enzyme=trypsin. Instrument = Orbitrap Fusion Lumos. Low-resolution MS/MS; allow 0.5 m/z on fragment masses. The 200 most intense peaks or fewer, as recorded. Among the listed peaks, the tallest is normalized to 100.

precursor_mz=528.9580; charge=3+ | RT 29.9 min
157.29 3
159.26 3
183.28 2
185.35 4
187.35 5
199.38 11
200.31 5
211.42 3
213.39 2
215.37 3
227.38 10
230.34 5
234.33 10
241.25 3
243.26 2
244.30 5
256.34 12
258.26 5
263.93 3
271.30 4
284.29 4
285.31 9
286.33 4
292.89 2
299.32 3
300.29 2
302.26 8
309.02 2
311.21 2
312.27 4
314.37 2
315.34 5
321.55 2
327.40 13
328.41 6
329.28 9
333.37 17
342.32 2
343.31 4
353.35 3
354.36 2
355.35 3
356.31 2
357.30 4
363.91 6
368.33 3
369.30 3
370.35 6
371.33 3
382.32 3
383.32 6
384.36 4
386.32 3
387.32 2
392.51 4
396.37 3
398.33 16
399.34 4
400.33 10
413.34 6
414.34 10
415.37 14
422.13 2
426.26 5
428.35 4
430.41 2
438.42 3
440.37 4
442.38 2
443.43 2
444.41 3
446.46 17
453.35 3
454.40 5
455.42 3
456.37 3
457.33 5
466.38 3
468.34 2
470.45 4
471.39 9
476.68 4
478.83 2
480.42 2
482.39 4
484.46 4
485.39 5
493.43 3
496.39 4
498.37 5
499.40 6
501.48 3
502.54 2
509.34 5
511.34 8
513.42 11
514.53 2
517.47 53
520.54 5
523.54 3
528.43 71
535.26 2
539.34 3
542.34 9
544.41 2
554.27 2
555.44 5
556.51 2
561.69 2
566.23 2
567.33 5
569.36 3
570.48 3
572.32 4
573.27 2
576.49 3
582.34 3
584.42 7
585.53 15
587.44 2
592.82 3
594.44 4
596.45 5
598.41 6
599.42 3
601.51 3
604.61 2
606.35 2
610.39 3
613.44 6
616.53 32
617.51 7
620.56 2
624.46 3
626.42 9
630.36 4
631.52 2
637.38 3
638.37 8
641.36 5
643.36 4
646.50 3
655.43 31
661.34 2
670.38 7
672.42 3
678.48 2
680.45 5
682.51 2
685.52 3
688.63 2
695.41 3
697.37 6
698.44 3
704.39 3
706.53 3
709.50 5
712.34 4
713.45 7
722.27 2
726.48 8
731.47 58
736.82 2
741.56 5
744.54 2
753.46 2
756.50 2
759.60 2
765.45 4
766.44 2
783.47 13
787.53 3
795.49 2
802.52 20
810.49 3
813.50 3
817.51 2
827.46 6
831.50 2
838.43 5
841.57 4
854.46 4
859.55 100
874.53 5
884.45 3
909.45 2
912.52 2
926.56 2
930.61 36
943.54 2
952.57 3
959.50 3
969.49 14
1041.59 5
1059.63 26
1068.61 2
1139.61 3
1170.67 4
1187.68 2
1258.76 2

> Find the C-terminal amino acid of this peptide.
Lysine, written K.

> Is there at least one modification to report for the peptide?
No modifications to list.

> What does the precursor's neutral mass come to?
1583.852 Da = 3 × (m/z − 1.00728).

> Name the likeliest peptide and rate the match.
AAIAAQEAGADVAIVSK
Probability correct: 99%

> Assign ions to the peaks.
| m/z | ion |
|---|---|
| 234.33 | y2 |
| 256.34 | b3 |
| 327.40 | b4 |
| 333.37 | y3 |
| 398.33 | b5 |
| 399.34 | b5+i |
| 446.46 | y4 |
| 517.47 | y5 |
| 585.53 | y12-H2O²⁺ |
| 616.53 | y6 |
| 617.51 | y6+i |
| 655.43 | b7 |
| 726.48 | b8 |
| 731.47 | y7 |
| 783.47 | b9 |
| 802.52 | y8 |
| 859.55 | y9 |
| 930.61 | y10 |
| 969.49 | b11 |
| 1059.63 | y11 |
| 1068.61 | b12 |
| 1139.61 | b13 |
| 1187.68 | y12 |
| 1258.76 | y13 |

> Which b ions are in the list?
b3, b4, b5, b7, b8, b9, b11, b12 and b13.

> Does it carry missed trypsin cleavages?
Zero missed sites.